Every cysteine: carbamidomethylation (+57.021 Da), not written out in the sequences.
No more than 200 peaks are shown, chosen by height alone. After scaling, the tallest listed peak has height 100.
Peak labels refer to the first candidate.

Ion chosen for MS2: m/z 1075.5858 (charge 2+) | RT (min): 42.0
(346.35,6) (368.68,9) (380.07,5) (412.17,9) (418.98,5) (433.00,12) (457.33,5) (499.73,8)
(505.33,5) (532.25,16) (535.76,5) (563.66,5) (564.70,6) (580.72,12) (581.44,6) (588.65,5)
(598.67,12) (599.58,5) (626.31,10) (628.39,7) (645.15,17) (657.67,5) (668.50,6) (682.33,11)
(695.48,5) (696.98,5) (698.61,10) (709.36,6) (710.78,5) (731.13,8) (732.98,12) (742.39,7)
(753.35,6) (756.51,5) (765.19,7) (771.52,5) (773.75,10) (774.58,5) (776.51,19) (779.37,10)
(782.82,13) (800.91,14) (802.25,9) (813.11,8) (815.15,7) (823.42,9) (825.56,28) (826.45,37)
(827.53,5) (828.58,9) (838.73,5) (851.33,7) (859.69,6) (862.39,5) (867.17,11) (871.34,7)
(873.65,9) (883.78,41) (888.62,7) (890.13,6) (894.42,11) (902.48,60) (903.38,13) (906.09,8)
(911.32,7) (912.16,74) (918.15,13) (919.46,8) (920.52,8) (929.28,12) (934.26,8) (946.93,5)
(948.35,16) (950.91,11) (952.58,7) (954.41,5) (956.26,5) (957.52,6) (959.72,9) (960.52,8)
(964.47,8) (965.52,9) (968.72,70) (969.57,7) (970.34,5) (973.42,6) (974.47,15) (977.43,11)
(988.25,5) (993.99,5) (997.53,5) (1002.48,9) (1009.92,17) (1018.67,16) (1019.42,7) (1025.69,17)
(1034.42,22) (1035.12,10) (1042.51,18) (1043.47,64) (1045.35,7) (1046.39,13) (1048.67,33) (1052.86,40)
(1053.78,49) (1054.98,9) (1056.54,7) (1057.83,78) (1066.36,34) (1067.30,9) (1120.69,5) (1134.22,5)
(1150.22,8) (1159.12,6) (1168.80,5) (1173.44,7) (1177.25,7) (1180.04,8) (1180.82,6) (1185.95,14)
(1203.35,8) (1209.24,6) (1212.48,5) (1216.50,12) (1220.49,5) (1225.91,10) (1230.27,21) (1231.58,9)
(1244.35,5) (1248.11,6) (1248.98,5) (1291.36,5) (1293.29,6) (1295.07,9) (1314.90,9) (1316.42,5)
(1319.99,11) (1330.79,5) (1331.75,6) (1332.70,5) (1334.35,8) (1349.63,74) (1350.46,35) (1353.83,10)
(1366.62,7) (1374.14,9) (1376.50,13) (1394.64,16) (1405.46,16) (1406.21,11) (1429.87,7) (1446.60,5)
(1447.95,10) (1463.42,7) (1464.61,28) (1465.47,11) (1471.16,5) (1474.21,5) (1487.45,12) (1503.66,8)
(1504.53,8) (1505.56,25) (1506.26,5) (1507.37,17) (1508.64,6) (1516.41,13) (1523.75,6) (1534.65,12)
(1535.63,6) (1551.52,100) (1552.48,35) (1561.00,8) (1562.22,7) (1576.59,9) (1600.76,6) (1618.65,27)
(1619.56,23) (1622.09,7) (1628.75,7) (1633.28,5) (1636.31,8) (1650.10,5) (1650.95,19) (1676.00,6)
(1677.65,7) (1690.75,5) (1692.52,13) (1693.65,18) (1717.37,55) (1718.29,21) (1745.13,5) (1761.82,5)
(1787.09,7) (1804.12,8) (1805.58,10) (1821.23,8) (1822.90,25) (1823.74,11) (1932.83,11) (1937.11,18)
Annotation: y4 (433.00) | y5 (532.25) | y6 (645.15) | y8 (902.48) | y9 (973.42) | y12 (1349.63) | y13 (1464.61) | y13²⁺ (732.98) | y14 (1551.52) | y14²⁺ (776.51) | y15 (1650.95) | y16²⁺ (883.78) | y17 (1822.90) | y17²⁺ (912.16) | y18²⁺ (968.72) | b9 (948.35) | b13 (1376.50) | b14 (1505.56) | b15 (1618.65) | b18 (1932.83) | y10-H2O (1056.54) | y13-H2O (1446.60) | y14-NH3 (1534.65) | b15-H2O (1600.76) | prec-H2O²⁺ (1066.36) | y8 iso1 (903.38) | y12 iso1 (1350.46) | y13 iso1 (1465.47) | y14-NH3 iso1 (1535.63) | y14 iso1 (1552.48) | b15 iso1 (1619.56) | y17 iso1 (1823.74)
Top candidate: TLLGDVSDFQTAKEIVSQAK [fairly high, 90%]
Molecular formula: C94H156N24O33 | Calculated mass: 2149.1267 Da | Error: +14.1 ppm | Intensity explained: 34% | Cleavages seen: 15 of 19 | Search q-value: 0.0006 | From protein: 3-oxoacyl-[acyl-carrier-protein] reductase (C8U37_10975, A0A2T5IKF3) | Residues: 57-76 | Organism: Trichococcus patagoniensis | Residues whose order the peaks leave open: T1-L2, Q10-T11, S17-Q18, A19-K20

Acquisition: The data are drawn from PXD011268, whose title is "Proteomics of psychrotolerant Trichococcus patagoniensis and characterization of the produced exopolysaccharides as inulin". The sample material stems from Trichococcus patagoniensis. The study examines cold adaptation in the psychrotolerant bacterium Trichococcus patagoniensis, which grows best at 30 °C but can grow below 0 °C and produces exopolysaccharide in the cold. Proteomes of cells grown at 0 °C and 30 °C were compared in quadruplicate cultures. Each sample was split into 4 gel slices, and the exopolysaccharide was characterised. Digestion: trypsin. Spectra were recorded on LTQ Orbitrap using CID fragmentation. Fragment m/z values are accurate only to about 0.5.